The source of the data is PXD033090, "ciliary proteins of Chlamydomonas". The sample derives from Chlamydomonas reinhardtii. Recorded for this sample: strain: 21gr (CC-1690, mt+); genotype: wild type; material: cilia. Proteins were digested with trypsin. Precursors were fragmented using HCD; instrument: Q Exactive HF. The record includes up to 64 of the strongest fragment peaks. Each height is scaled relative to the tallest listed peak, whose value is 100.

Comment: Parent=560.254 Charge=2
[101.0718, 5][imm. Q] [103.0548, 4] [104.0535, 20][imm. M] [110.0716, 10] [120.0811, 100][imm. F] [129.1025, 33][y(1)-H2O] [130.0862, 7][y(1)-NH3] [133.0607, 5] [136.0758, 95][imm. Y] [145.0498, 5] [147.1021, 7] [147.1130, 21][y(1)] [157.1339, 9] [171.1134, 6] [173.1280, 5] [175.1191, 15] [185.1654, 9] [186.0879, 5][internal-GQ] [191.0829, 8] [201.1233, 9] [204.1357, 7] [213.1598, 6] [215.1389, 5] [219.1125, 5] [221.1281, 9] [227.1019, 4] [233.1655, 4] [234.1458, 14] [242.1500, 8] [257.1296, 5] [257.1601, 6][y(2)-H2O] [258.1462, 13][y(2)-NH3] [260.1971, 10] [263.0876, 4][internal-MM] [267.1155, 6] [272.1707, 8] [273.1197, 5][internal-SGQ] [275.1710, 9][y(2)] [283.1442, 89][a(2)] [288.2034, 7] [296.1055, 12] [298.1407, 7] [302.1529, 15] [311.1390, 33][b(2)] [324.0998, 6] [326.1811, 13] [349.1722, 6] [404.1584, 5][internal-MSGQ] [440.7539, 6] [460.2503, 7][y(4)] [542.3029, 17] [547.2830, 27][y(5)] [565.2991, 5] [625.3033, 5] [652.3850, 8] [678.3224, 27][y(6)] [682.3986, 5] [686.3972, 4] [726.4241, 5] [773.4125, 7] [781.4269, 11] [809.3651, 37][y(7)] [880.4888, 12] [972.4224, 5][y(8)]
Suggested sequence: FYMMSGQQK
Certainty: 0.99
Explained intensity: 62%; Cleavages seen: 7 of 8; Species: Chlamydomonas reinhardtii; Observed mass: 1118.493 Da; Order not shown by the fragments: G6-Q7